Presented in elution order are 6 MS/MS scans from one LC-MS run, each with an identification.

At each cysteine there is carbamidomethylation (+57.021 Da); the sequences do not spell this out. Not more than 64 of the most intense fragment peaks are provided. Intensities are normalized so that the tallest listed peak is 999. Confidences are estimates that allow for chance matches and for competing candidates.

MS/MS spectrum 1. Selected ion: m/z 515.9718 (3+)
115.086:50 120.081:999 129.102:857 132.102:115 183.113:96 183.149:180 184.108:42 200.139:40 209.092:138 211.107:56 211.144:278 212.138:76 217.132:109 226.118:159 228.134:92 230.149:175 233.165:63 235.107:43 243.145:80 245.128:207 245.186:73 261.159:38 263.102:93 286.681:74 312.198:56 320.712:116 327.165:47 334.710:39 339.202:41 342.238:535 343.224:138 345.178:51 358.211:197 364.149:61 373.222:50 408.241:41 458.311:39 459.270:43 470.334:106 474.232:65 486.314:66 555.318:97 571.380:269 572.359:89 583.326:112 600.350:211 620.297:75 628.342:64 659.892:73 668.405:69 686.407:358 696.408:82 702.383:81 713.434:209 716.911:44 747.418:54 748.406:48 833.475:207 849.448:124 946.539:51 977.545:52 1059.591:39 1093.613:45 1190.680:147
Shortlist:
* LNKPFLFDTKPLI: almost certain, 99%
Order not fixed by the main ion series: P4-F5
Annotation:
m/z 120.081: imm F
m/z 342.238: y3
m/z 686.407: y6
m/z 211.144: int PL
m/z 571.380: y5
m/z 600.350: b5
m/z 713.434: b6
m/z 833.475: y7
m/z 245.128: int PF
m/z 358.211: int PFL
m/z 183.149: int PL-CO
m/z 230.149: int TK
m/z 1190.680: y10
m/z 132.102: y1
m/z 583.326: b5-NH3
m/z 217.132: int PF-CO
m/z 470.334: y4
m/z 263.102: int FD
m/z 228.134: b2
m/z 572.359: a5
m/z 696.408: b6-NH3
m/z 243.145: int NK
m/z 212.138: int TK-H2O
m/z 245.186: y2
m/z 659.892: y11(2+)
m/z 233.165: int FL-CO
m/z 364.149: int FDT
m/z 211.107: b2-NH3
m/z 345.178: int DTK
m/z 373.222: int KPF
m/z 327.165: int DTK-H2O
m/z 716.911: y12(2+)
m/z 235.107: int FD-CO
m/z 339.202: b3-NH3
m/z 200.139: a2
m/z 261.159: int FL

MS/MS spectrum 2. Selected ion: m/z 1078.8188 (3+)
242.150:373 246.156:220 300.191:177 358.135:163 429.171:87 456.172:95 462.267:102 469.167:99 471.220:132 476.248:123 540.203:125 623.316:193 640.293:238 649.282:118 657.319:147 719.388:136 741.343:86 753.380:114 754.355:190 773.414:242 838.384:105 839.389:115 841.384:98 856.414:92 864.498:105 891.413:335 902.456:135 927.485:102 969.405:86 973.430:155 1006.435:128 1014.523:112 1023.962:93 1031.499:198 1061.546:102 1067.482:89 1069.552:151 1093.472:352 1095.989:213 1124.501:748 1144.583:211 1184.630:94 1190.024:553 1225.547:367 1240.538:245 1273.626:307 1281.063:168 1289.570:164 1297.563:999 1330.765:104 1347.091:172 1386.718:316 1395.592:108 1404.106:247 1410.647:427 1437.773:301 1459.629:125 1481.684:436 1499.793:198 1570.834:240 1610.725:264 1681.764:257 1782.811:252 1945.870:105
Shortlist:
* SVLQNDQAMGGSTYTAEALGFSDHMFTEAR: almost certain, 99%
Order not fixed by the main ion series: S1-L3, T27-E28, A29-R30
Annotation:
m/z 1297.563: y11
m/z 1124.501: y21(2+)
m/z 1190.024: y22(2+)
m/z 1481.684: y13
m/z 1410.647: y12
m/z 242.150: int LQ
m/z 1225.547: y23(2+)
m/z 1093.472: y9
m/z 891.413: y7
m/z 1610.725: y14
m/z 1681.764: y15
m/z 1782.811: y16
m/z 1404.106: y26(2+)
m/z 1240.538: y10
m/z 640.293: b6-NH3
m/z 246.156: y2
m/z 1095.989: y20(2+)
m/z 623.316: y5
m/z 754.355: y6
m/z 300.191: b3
m/z 1347.091: y25(2+)
m/z 1281.063: y24-NH3(2+)
m/z 1289.570: b13
m/z 358.135: int QND
m/z 657.319: b6
m/z 471.220: int LQND
m/z 1006.435: y8
m/z 1459.629: y27-NH3(2+)
m/z 476.248: y4
m/z 649.282: y11(2+)
m/z 839.389: b8-NH3
m/z 1395.592: y26-NH3(2+)
m/z 1945.870: y17
m/z 841.384: y15(2+)
m/z 1023.962: y18(2+)
m/z 856.414: b8
m/z 1067.482: y19(2+)
m/z 429.171: int NDQA
m/z 741.343: y13(2+)

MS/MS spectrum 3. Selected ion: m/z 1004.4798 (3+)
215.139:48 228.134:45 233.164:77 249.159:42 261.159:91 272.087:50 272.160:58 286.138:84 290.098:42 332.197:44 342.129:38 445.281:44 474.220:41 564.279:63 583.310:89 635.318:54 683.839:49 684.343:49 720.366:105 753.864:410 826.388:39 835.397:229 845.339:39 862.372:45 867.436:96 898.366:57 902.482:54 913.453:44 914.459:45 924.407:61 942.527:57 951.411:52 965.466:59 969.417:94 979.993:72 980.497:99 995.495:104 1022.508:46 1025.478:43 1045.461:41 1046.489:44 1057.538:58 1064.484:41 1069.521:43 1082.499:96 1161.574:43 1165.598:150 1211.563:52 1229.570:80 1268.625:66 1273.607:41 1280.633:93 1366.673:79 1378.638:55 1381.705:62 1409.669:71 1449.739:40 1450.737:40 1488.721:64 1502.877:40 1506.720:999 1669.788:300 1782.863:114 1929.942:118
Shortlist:
* LASSDSSSYAIFLYPEDGLQFHTTFSK: almost certain, 99%
Order not fixed by the main ion series: L1-S3, S4-D5, S6-Y9, G18-L19, T23-K27
Annotation:
m/z 1506.720: y13
m/z 753.864: y13(2+)
m/z 1669.788: y14
m/z 835.397: y14(2+)
m/z 1165.598: y10
m/z 1929.942: y16
m/z 1782.863: y15
m/z 720.366: y6
m/z 995.495: y8
m/z 867.436: y7
m/z 1082.499: b11
m/z 969.417: b10
m/z 1280.633: y11
m/z 261.159: int IF
m/z 583.310: y5
m/z 286.138: int DGL
m/z 1229.570: b12
m/z 233.164: int IF-CO
m/z 1409.669: y12
m/z 1488.721: y13-H2O
m/z 965.466: y16(2+)
m/z 1057.538: y18(2+)
m/z 272.160: b3
m/z 951.411: b10-H2O
m/z 1211.563: b12-H2O
m/z 272.087: int SSD-H2O
m/z 332.197: int AIF
m/z 445.281: int AIFL
m/z 290.098: int SSD
m/z 474.220: b5
m/z 1064.484: b11-H2O
m/z 826.388: y14-H2O(2+)
m/z 342.129: int PED

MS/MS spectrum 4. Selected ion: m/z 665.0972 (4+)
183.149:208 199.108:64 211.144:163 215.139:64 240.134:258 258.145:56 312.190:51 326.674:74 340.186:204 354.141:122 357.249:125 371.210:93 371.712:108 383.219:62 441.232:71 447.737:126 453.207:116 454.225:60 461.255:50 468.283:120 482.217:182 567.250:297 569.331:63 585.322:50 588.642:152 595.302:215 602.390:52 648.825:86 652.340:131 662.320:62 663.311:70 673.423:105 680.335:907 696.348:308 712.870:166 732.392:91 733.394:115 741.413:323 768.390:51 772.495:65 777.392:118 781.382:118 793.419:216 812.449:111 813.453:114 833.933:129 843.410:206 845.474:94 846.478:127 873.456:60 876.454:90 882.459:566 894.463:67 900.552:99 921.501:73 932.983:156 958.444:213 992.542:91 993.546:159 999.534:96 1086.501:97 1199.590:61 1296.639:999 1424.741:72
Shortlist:
* TDHVNLITPLEKPLQN[Deamidated]FTLCFR: almost certain, 98%
Order not fixed by the main ion series: T1-H3, C20-R22
Annotation:
m/z 1296.639: y10
m/z 680.335: b6
m/z 882.459: y14(2+)
m/z 696.348: y5
m/z 567.250: b5
m/z 240.134: int EK-H2O
m/z 793.419: b7
m/z 595.302: y4
m/z 958.444: y7
m/z 183.149: int PL-CO
m/z 843.410: y6
m/z 340.186: int PLE
m/z 482.217: y3
m/z 712.870: y11(2+)
m/z 211.144: int PL
m/z 932.983: y15(2+)
m/z 588.642: y14(3+)
m/z 652.340: a6
m/z 833.933: y13(2+)
m/z 447.737: b8(2+)
m/z 354.141: b3
m/z 468.283: int PLEK
m/z 777.392: y12(2+)
m/z 453.207: b4
m/z 1086.501: y8
m/z 876.454: b8-H2O
m/z 648.825: y10(2+)
m/z 1424.741: y11
m/z 441.232: int TPLE
m/z 663.311: b6-NH3
m/z 894.463: b8
m/z 215.139: int IT
m/z 199.108: int TP
m/z 662.320: b6-H2O
m/z 1199.590: y9
m/z 873.456: y14-H2O(2+)
m/z 258.145: int EK
m/z 768.390: y12-H2O(2+)
m/z 312.190: int ITP

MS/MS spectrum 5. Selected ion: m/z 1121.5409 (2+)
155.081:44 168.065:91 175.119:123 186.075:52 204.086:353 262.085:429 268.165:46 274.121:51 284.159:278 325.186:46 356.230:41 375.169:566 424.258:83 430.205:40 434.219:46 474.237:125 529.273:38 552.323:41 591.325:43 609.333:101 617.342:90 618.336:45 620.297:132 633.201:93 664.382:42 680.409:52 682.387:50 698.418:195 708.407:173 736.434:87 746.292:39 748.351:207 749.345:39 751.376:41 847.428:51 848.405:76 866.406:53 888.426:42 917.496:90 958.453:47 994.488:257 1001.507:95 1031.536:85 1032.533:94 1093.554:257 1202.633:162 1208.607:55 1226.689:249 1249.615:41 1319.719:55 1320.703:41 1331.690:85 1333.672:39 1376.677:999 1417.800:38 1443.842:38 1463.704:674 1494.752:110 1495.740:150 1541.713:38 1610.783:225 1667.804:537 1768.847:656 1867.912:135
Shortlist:
* TCLVTGFSPADVFVQWMQR: almost certain, 99%
Order not fixed by the main ion series: T1-C2, P9-D11, M17-Q18
Annotation:
m/z 1376.677: y11
m/z 1463.704: y12
m/z 1768.847: y15
m/z 375.169: b3
m/z 1667.804: y14
m/z 262.085: b2
m/z 994.488: y7
m/z 1093.554: y8
m/z 1610.783: y13
m/z 748.351: y5
m/z 1867.912: y16
m/z 620.297: y4
m/z 474.237: b4
m/z 175.119: y1
m/z 848.405: b8-H2O
m/z 866.406: b8
m/z 274.121: int CL
m/z 847.428: y6
m/z 434.219: y3

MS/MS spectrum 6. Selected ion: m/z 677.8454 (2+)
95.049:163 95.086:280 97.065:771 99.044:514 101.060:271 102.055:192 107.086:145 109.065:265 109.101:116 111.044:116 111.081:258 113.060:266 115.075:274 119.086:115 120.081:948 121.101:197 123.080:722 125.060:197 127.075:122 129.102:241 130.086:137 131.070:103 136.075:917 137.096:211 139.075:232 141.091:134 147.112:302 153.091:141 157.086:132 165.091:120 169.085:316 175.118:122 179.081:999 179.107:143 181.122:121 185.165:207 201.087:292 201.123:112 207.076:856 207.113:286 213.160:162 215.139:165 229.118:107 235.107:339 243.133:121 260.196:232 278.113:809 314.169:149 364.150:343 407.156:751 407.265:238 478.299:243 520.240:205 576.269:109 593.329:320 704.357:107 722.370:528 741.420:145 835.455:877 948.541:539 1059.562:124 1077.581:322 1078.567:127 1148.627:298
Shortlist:
* [Carbamyl]-YAELLEDAFLK: almost certain, 99%
Order not fixed by the main ion series: none
Annotation:
m/z 179.081: a1
m/z 120.081: imm F
m/z 136.075: imm Y
m/z 835.455: y7
m/z 207.076: b1
m/z 278.113: b2
m/z 407.156: b3
m/z 948.541: y8
m/z 722.370: y6
m/z 1077.581: y9
m/z 593.329: y5
m/z 147.112: y1
m/z 1148.627: y10
m/z 201.087: int AE
m/z 478.299: y4
m/z 129.102: y1-H2O
m/z 407.265: y3
m/z 260.196: y2
m/z 520.240: b4
m/z 102.055: imm E
m/z 215.139: int EL-CO
m/z 314.169: int AEL
m/z 130.086: y1-NH3
m/z 1059.562: y9-H2O
m/z 243.133: int EL
m/z 704.357: y6-H2O

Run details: In terms of species, the sample is from Homo sapiens. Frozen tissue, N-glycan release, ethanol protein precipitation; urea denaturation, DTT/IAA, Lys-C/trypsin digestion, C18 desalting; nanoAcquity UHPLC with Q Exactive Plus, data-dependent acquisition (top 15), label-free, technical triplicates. The sample: material: lung tissue; clinical group: lung adenocarcinoma tumor; method: nanoLC-MS/MS, Q Exactive Plus, data-dependent, label-free. Fragmentation: HCD.